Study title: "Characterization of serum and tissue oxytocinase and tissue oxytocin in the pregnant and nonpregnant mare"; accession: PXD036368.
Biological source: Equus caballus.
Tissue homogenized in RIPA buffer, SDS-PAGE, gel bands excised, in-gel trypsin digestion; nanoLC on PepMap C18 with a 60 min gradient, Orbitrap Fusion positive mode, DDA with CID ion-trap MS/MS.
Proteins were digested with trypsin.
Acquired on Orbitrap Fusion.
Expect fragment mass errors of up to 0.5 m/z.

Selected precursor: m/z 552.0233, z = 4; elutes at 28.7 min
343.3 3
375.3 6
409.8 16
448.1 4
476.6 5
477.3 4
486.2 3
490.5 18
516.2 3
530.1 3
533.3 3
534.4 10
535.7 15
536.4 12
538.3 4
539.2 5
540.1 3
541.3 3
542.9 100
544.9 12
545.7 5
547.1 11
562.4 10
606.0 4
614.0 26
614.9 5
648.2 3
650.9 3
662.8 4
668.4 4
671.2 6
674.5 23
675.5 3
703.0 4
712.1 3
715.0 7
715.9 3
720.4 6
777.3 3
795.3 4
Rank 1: ALDKDSFSDPYAHVSFLHR
Confidence: near certain, 99%
Mods: none | Elemental formula: C100H145N27O30 | Error: -0.4 ppm | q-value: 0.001 | Precursor neutral mass: 2204.064 Da | Stretches of unproven order: A1-L2, D3-F7, S8-D9, P10-R19
Interpreted peaks: 409.8 -> y10+++, 490.5 -> b9++, 614.0 -> y10++, 674.5 -> y17+++, 777.3 -> b7